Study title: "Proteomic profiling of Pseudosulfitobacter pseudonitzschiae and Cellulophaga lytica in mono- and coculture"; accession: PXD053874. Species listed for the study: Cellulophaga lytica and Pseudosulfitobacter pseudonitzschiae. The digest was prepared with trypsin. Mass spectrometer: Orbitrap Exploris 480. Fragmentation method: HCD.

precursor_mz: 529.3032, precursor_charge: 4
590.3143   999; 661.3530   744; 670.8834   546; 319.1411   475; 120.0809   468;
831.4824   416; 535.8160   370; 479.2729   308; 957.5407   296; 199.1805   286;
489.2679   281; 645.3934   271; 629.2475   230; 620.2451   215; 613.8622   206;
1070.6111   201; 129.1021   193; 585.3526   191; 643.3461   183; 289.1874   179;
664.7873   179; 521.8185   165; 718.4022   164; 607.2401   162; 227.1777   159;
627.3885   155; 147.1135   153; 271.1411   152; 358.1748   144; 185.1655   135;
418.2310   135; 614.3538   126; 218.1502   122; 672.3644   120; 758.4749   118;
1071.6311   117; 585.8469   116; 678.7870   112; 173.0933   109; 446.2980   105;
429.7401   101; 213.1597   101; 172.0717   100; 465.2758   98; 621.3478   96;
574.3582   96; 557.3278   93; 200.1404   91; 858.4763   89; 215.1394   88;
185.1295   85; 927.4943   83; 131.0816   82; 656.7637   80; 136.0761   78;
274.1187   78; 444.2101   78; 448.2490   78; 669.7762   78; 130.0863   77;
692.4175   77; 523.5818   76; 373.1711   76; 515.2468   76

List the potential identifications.
KKFPELDVIVGNIATAEAAK
ID confidence: 99%

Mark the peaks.
F immonium 120.0809, b2++ 129.1021, y1-NH3 130.0863, y1 147.1135, internal-GN 172.0717, internal-AT 173.0933, internal-IA 185.1295, internal-VI-CO 185.1655, y2-H2O 200.1404, internal-VI 213.1597, y2 218.1502, internal-VGN 271.1411, y3 289.1874, internal-ATAE 373.1711, y4 418.2310, b7++ 429.7401, b8++ 479.2729, y5 489.2679, b9++ 535.8160, b10++ 585.3526, y6 590.3143, b11++ 613.8622, y7-H2O 643.3461, y7 661.3530, b12++ 670.8834, b7 858.4763, y10-H2O 927.4943, b8 957.5407